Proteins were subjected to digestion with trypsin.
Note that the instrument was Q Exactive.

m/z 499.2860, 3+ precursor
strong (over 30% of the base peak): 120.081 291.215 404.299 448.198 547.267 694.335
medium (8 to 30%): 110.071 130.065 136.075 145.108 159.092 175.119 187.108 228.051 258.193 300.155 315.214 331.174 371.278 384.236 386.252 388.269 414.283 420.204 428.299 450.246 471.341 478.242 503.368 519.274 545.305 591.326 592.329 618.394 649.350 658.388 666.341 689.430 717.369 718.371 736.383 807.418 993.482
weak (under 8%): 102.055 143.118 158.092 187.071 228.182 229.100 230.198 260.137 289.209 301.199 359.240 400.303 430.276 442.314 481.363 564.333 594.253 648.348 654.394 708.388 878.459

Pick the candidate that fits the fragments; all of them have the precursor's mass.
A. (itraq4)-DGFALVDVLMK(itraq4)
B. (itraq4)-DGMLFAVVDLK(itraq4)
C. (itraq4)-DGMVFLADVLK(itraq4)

The answer is C.

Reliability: 99%
Assignments:
- 120.081: imm. F
- 145.108: cleaved tag
- 187.071: int(AD)
- 260.137: b1
- 291.215: y1
- 300.155: int(LAD)
- 404.299: y2
- 420.204: a3
- 448.198: b3
- 503.368: y3
- 519.274: a4
- 547.267: b4
- 618.394: y4
- 666.341: a5
- 689.430: y5
- 694.335: b5
- 807.418: b6
- 878.459: b7
- 993.482: b8